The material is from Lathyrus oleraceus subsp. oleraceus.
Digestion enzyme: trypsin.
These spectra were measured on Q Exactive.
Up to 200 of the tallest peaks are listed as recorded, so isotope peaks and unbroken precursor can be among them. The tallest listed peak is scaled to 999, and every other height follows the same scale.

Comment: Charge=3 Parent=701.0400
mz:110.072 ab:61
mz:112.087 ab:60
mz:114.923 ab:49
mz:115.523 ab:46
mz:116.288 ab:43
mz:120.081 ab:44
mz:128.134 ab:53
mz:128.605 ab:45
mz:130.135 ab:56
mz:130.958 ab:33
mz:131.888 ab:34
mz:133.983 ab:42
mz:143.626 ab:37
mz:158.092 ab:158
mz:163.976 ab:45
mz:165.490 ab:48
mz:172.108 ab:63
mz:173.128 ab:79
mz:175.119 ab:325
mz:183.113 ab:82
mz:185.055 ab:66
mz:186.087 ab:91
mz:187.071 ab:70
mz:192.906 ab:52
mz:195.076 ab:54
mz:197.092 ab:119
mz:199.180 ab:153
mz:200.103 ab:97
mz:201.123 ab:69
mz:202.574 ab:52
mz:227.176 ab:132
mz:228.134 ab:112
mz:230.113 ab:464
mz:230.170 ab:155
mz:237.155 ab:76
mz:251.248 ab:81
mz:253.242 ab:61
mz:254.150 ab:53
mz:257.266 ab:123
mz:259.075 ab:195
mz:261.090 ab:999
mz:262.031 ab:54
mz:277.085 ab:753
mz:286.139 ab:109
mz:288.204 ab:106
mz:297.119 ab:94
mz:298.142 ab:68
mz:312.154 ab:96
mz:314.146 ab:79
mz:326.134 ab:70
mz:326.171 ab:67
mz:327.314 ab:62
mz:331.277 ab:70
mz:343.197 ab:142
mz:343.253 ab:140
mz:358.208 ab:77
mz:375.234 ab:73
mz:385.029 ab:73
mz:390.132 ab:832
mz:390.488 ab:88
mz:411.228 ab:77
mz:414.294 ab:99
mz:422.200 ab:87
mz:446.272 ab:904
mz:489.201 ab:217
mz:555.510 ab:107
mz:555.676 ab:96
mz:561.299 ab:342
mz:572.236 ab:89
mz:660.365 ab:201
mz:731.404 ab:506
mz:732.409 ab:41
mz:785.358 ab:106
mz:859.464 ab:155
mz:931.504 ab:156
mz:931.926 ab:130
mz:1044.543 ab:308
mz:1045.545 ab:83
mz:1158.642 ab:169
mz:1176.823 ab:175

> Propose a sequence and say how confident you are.
(ac)-AM(ox)EVTQILLNAQAVDASLR
Est. probability: 0.99

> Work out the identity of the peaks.
imm R-NH3 at 112.087; reporter ion at 128.134; reporter ion at 130.135; y1-NH3 at 158.092; internal AQ-CO at 172.108; internal VT-CO at 173.128; y1 at 175.119; internal VT-H2O at 183.113; internal NA at 186.087; internal DA at 187.071; b2-CH4SO at 197.092; internal IL-CO at 199.180; internal AQ at 200.103; internal VT at 201.123; internal IL at 227.176; internal LN at 228.134; internal TQ at 230.113; internal M(ox)E-H2O at 259.075; b2 at 261.090; internal M(ox)E at 277.085; internal AVD at 286.139; y2 at 288.204; internal NAQ at 314.146; b3-CH4SO at 326.134; internal TQI at 343.197; y3-NH3 at 358.208; y3 at 375.234; b3 at 390.132; y4 at 446.272; b4 at 489.201; y5 at 561.299; b5-H2O at 572.236; y6 at 660.365; y7 at 731.404; y7 13C at 732.409; y8 at 859.464; y10 at 1044.543; y10 13C at 1045.545

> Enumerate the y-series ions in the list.
y1, y2, y3, y4, y5, y6, y7, y8 and y10.

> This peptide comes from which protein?
Importin subunit beta-1 (KIW84_070679, A0A9D4ZUS0, Pisum sativum), residues 2 to 20.

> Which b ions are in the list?
b2, b3 and b4.